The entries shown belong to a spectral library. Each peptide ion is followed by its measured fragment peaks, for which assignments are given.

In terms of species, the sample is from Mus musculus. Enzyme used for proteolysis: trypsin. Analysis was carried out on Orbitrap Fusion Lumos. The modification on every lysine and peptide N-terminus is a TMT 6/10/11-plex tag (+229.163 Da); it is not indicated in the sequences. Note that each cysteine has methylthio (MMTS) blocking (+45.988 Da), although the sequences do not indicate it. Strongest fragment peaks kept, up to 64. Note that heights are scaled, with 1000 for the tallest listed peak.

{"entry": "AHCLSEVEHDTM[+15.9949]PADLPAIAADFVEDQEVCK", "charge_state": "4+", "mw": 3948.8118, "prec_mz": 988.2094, "data": [[110.0711, 51, "H immonium"], [120.0805, 179, "F immonium"], [141.1019, 88, "int PA-CO"], [169.0968, 228, "int PA"], [178.3215, 501], [219.1486, 61], [227.0658, 49], [230.1697, 328, "whole tag"], [244.0924, 57, "int DQ"], [258.1082, 91, "int QE"], [282.1808, 121, "int LPA"], [284.1237, 206, "int PAD"], [353.2179, 70, "int PAIA"], [355.1244, 66], [376.2751, 420, "y1+"], [397.2076, 54, "int PADL"], [438.2653, 84, "b2+"], [458.7136, 67, "b6++"], [525.2719, 765, "y2+"], [527.2703, 62], [539.2816, 176, "int PAIAAD"], [549.2391, 55], [587.2615, 59, "b3+"], [624.3403, 478, "y3+"], [641.3008, 66, "b9++"], [643.2767, 91, "b15+++"], [643.6114, 246], [698.8124, 202, "b10++"], [740.3317, 103, "b11-H2O++"], [749.3355, 194, "b11++"], [753.3832, 270, "y4+"], [781.8494, 64], [790.8551, 94], [791.3559, 103], [800.8381, 54], [813.8484, 136, "b12-H2O++"], [822.8536, 523, "b12++"], [823.3549, 635, "b12++ isotope"], [864.4155, 156, "y5-NH3+"], [881.4415, 200, "y5+"], [906.8980, 143, "b14++"], [916.4213, 70, "b6+"], [932.4127, 219], [932.9136, 311], [955.4065, 66, "b15-H2O++"], [964.4114, 741, "b15++"], [964.9130, 1000, "b15++ isotope"], [973.8524, 94], [996.4669, 285, "y6+"], [1006.9575, 85], [1015.4893, 110, "b7+"], [1020.9538, 493, "b16++"], [1021.4550, 726, "b16++ isotope"], [1069.9780, 72], [1073.5012, 50], [1104.9969, 212, "b18++"], [1105.4991, 388, "b18++ isotope"], [1125.5096, 348, "y7+"], [1144.5302, 145, "b8+"], [1162.0405, 56], [1224.5748, 96, "y8+"], [1258.5870, 55], [1281.5875, 71, "b9+"], [1396.6132, 75, "b10+"]]}
Match probability: 0.99

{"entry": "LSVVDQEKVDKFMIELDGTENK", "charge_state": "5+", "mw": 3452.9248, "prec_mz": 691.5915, "data": [[102.0548, 65, "E immonium"], [110.0711, 33], [120.0805, 164, "F immonium"], [178.3246, 65], [230.1698, 397, "whole tag"], [313.2435, 35], [330.2701, 40], [343.2541, 45, "b1+"], [376.2754, 287, "y1+"], [415.2808, 57], [415.7821, 106], [430.2860, 45, "b2+"], [473.2918, 82, "y2-NH3+"], [475.3191, 36], [475.8201, 38], [489.3163, 65], [490.3183, 503, "y2+"], [529.3542, 130, "b3+"], [539.8405, 85], [553.3364, 66], [553.8380, 280], [554.3394, 312], [562.3508, 79], [562.8525, 181], [601.3505, 88, "y3-H2O+"], [603.8687, 120], [604.3691, 370], [617.3655, 44], [617.8662, 282], [618.3669, 1000], [619.3611, 204, "y3+"], [628.4228, 73, "b4+"], [634.6603, 53], [643.7256, 53, "b11+++"], [644.0598, 96, "b11+++ isotope"], [669.9058, 37], [677.9039, 239], [679.4080, 33, "b8++"], [683.7513, 62], [727.4315, 87], [736.4287, 221, "b13+++"], [736.7628, 428, "b13+++ isotope"], [743.4499, 132, "b5+"], [765.1257, 58], [774.1237, 111, "b14+++"], [774.4575, 261, "b14+++ isotope"], [777.4307, 54, "y5+"], [786.4558, 108, "b10++"], [807.8054, 34], [808.1402, 98], [817.1374, 195, "b15+++"], [817.4714, 553, "b15+++ isotope"], [855.1662, 103], [893.1740, 85, "b17+++"], [893.5086, 249, "b17+++ isotope"], [912.1819, 55, "b18+++"], [912.5150, 173, "b18+++ isotope"], [931.5283, 55], [940.1946, 93], [968.5395, 35], [1027.0801, 34], [1106.6678, 56], [1107.6707, 81], [1235.7255, 81]]}
Match probability: 0.99

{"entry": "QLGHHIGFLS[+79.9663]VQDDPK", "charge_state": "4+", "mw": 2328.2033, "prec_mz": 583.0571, "data": [[101.0709, 148, "Q immonium"], [102.0549, 145], [110.0713, 423, "H immonium"], [120.0807, 176, "F immonium"], [178.3223, 396], [181.0970, 115], [197.1283, 112], [216.0418, 166], [230.1701, 651, "whole tag"], [237.1676, 278, "y2++"], [359.2491, 179, "y1-NH3+"], [369.2104, 219], [376.2754, 1000, "y1+"], [377.2080, 199], [401.7294, 188, "b5++"], [433.2965, 251], [447.3126, 240], [456.2727, 521], [458.2089, 172], [458.2727, 500, "b6++"], [471.3120, 109, "b2+"], [473.2908, 97], [473.3279, 909, "y2+"], [473.6316, 100], [486.7819, 156, "b7++"], [487.3071, 125], [490.3181, 675], [491.3022, 212], [498.2712, 161], [514.7516, 229], [515.2523, 251], [515.8091, 130], [529.8069, 296], [546.3181, 105], [547.3389, 116], [548.3599, 294], [555.3449, 133], [560.3162, 218, "b8++"], [562.7927, 154], [564.2857, 325], [564.7868, 417], [570.3802, 127], [589.3864, 271], [590.3693, 114], [593.8359, 296], [593.9603, 99], [599.2922, 476], [617.3596, 108], [651.3687, 156, "b10-H3PO4++"], [657.8646, 178], [662.3460, 129], [662.8469, 174], [665.3921, 167, "b4+"], [686.9052, 196], [700.9034, 153, "b11-H3PO4++"], [701.4048, 156, "b11-H3PO4++ isotope"], [709.9403, 127], [770.9334, 131], [791.3885, 98], [890.4357, 139], [898.4346, 380], [954.9767, 135], [990.4927, 119], [1089.5271, 101]]}
Match probability: 0.99

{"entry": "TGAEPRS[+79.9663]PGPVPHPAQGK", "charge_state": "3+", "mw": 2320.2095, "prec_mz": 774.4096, "data": [[178.3247, 42], [207.1235, 46], [230.1697, 137, "whole tag"], [235.1185, 73], [323.1820, 21], [323.2075, 21], [365.2257, 44, "y5++"], [376.2750, 38, "y1+"], [433.2966, 71, "y2+"], [455.7501, 109, "b7-H3PO4++"], [459.2758, 41, "b3+"], [482.2815, 42, "y7++"], [504.7383, 32, "b7++"], [560.3239, 29, "a4+"], [561.3553, 83, "y3+"], [581.7756, 28, "b9++"], [588.3181, 185, "b4+"], [616.8508, 40], [625.8557, 30], [631.3493, 24], [632.3922, 48, "y4+"], [640.3546, 28], [657.3793, 88, "y11++"], [665.8386, 51], [679.8355, 36, "b11++"], [711.4348, 24], [727.4087, 27], [729.4448, 416, "y5+"], [732.7526, 65], [734.4071, 39], [736.0796, 87], [741.7505, 322, "prec-H3PO4+++"], [742.0848, 1000], [747.7538, 260], [747.9028, 37, "b13-H3PO4++"], [748.0881, 867], [756.9083, 68], [757.4097, 79], [768.7406, 31, "prec-NH3+++"], [796.8907, 27, "b13++"], [797.3934, 34, "b13++ isotope"], [818.4645, 56, "y14-H3PO4++"], [818.9673, 69, "y14-H3PO4++ isotope"], [827.4700, 35], [827.9726, 67], [866.5039, 24, "y6+"], [867.9565, 23], [910.4927, 110, "b7-H3PO4+"], [933.9948, 22], [942.5059, 25], [963.5556, 128, "y7+"], [998.0411, 36], [1025.0481, 23], [1033.0593, 22], [1033.5596, 82], [1042.5637, 34], [1043.0657, 53], [1048.5564, 26], [1083.0481, 24], [1160.6793, 21], [1232.6918, 23], [1233.6915, 23], [1278.6953, 24], [1313.7488, 67, "y11+"]]}
Match probability: 0.99

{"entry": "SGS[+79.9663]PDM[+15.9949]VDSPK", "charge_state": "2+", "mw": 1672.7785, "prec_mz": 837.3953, "data": [[173.1492, 20], [176.1592, 20], [178.3231, 123], [230.1697, 219, "whole tag"], [247.1961, 17], [272.1710, 18], [273.2121, 16], [289.2068, 23, "a1+"], [317.2019, 51, "b1+"], [374.2229, 48, "b2+"], [376.2751, 99, "y1+"], [392.2337, 19], [443.2443, 475, "b3-H3PO4+"], [461.2551, 46], [471.3118, 15], [473.3275, 231, "y2+"], [541.2211, 26, "b3+"], [542.3484, 23, "y3-H2O+"], [560.3595, 357, "y3+"], [640.3510, 15], [655.3236, 99, "b5-H3PO4+"], [673.3348, 44], [675.3865, 73, "y4+"], [729.4335, 52], [735.3839, 16], [747.4029, 86], [753.3004, 65, "b5+"], [756.4076, 1000], [765.4126, 334], [770.4308, 19], [774.4542, 43, "y5+"], [779.3976, 53], [779.4354, 63], [780.8959, 35], [783.4171, 25], [788.4067, 481, "prec-H3PO4++"], [796.3904, 43], [797.4116, 185], [805.3955, 245, "prec-CH4SO++"], [820.4529, 16], [828.3887, 40, "prec-H2O++"], [857.4910, 98, "y6-CH4SO+"], [881.3938, 15], [921.4882, 26, "y6+"], [952.4548, 123], [970.4655, 39], [1016.4529, 61, "b8-H3PO4+"], [1034.4663, 21], [1039.4862, 27], [1050.4309, 40, "b8-CH4SO+"], [1051.5615, 20], [1069.5692, 204, "y8-CH4SO+"], [1103.4823, 18, "b9-H3PO4+"], [1114.4292, 22, "b8+"], [1133.5676, 72, "y8+"], [1195.6115, 20], [1282.6429, 27], [1353.6810, 47], [1354.6790, 59], [1356.6910, 37], [1372.6885, 17], [1375.6968, 15], [1418.6744, 18], [1421.6892, 21]]}
Match probability: 0.99

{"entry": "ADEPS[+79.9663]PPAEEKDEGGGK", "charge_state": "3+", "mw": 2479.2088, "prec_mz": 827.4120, "data": [[110.0711, 47], [175.1186, 55], [176.1592, 36], [178.3225, 304], [199.1070, 30], [230.1697, 394, "whole tag"], [248.1807, 64], [273.2118, 36, "a1+"], [301.2070, 44, "b1+"], [315.2595, 36], [376.2750, 89, "y1+"], [416.2339, 246, "b2+"], [419.4377, 29], [445.3036, 32], [480.9667, 32], [517.2814, 79, "a3+"], [545.2765, 180, "b3+"], [547.3395, 47, "y4+"], [568.3661, 45], [574.8361, 29, "y7++"], [639.3572, 37, "y8++"], [639.8596, 51, "y8++ isotope"], [644.8441, 68], [672.3873, 33], [676.3836, 71, "y5+"], [684.9036, 33], [711.3511, 347, "b5-H3PO4+"], [729.3612, 60], [747.9347, 32], [778.4457, 98], [778.9371, 141], [787.9231, 68, "y11++"], [788.4274, 81, "y11++ isotope"], [788.7489, 48], [789.0813, 147], [789.3621, 54], [791.4086, 47, "y6+"], [794.7516, 361, "prec-H3PO4+++"], [795.0405, 79], [795.0855, 1000, "prec-H3PO4+++ isotope"], [797.4489, 33], [797.9537, 43], [800.7548, 212], [801.0370, 40], [816.0687, 34], [821.7365, 37, "prec-NH3+++"], [836.4505, 307, "y12++"], [836.9524, 504, "y12++ isotope"], [853.9390, 36, "b12-H3PO4++"], [871.4618, 44], [884.9604, 35], [885.4569, 46], [919.4874, 37, "y14-H3PO4++"], [919.9870, 64, "y14-H3PO4++ isotope"], [984.0214, 30], [984.5062, 36], [1060.5978, 29], [1104.5593, 41], [1105.5553, 42], [1113.0623, 78], [1113.5596, 128], [1122.0599, 39], [1514.7598, 33], [1517.7788, 33]]}
Match probability: 0.99